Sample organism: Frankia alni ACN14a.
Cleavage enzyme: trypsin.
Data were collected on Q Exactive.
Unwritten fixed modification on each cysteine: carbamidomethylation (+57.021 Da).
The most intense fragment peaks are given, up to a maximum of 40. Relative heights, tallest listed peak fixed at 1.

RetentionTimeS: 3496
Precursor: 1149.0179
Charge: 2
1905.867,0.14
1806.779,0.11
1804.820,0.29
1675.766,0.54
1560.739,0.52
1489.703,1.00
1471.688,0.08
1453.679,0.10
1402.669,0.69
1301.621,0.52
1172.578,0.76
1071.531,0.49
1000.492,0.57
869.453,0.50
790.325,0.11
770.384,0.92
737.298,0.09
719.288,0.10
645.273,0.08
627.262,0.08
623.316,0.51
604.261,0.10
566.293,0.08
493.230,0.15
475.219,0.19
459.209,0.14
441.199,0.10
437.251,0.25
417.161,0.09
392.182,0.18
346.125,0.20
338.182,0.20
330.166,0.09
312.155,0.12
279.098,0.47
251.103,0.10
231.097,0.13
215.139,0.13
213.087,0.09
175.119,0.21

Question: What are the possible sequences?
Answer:
1. YDLTEDASTETAMVFGEVYR, probability 99%

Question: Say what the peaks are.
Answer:
1489.70	y13
770.38	y6
1172.58	y10
1402.67	y12
1000.49	y8
1675.77	y15
1301.62	y11
1560.74	y14
623.32	y5
869.45	y7
1071.53	y9
279.10	b2
1804.82	y16
437.25	y3
175.12	y1
338.18	y2
346.13	int(TED)
475.22	b4-18
392.18	b3
493.23	b4
459.21	int(DLTE)
1905.87	y17
231.10	int(TE)
215.14	int(LT)
312.16	int(DLT-18)
790.33	b7-18
719.29	b6-18
604.26	b5-18
251.10	a2
213.09	int(TE-18)
737.30	b6
330.17	int(DLT)
417.16	int(TEDA)
1471.69	y13-18
566.29	y4

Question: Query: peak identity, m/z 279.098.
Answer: m/z 279.098 is assigned as b2, that is, the first 2 residues (YD), charge 1+.

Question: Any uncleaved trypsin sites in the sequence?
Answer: There are none.

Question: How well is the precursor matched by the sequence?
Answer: Referenced to the computed m/z of 1149.0175, the error is +0.3 ppm.